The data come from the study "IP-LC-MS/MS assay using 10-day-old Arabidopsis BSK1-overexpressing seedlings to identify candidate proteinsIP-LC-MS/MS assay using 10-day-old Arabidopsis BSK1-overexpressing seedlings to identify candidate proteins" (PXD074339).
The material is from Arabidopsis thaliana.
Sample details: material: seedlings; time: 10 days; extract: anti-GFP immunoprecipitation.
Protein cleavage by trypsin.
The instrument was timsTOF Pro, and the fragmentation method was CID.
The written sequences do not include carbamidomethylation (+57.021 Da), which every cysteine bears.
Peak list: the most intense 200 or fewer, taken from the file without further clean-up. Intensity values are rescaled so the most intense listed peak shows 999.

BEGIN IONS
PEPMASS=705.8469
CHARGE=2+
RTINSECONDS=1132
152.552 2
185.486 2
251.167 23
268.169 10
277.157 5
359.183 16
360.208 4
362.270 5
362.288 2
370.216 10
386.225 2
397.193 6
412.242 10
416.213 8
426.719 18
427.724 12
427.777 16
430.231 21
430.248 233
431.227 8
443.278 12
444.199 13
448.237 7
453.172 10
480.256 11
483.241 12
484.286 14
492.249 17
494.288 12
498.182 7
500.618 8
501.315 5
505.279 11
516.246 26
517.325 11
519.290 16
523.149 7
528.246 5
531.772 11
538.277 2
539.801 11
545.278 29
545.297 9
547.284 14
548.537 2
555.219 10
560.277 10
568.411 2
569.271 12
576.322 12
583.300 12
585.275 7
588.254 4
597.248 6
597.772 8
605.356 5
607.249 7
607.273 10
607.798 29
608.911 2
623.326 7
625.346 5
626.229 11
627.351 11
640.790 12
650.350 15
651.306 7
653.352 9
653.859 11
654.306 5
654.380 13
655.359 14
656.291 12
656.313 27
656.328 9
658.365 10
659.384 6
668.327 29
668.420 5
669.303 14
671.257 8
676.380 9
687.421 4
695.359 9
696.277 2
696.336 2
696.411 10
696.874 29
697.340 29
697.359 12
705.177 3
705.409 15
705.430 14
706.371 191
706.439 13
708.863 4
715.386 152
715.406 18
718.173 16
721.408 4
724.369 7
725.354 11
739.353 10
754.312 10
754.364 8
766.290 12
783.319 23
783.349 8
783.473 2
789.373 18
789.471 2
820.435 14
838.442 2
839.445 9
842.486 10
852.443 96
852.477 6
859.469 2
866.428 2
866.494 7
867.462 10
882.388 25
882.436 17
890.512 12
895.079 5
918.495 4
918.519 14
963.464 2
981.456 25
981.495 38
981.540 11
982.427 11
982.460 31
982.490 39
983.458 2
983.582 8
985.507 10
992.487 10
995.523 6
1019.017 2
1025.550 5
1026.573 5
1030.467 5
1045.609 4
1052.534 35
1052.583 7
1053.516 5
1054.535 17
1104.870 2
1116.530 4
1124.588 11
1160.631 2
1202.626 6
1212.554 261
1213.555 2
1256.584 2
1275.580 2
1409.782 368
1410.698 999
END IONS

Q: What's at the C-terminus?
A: Arginine (R)

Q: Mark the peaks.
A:
430.248 y4
545.278 y5 +D
658.365 y6 +I
715.386 y7 +G
852.443 y8 +H
426.719 y8++
981.495 y9 +E
1052.534 y10 +A
1212.554 y11 +C
656.313 y12++ +V
359.183 b3 +VVC
866.428 b8
981.456 b9 +D
412.242 y4-H2O
528.246 y5-NH3
697.359 y7-H2O
597.772 y11-H2O++
963.464 b9-H2O
697.340 parent-NH3++
1410.698 parent
498.182 int CAEH
1213.555 y11 isotope

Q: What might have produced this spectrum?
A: VVCAEHGIDPTGR (confidence 99%)

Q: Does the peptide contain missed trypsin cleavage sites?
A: The peptide contains none.

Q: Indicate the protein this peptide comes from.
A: Tubulin beta-3 chain (TUBB3, Q9ASR0), residues 23 to 35 (not unique: other genes encoding it, 3).

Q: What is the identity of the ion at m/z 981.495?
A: Identity of m/z 981.495: y9 - the last 9 residues (EHGIDPTGR), charge 1+.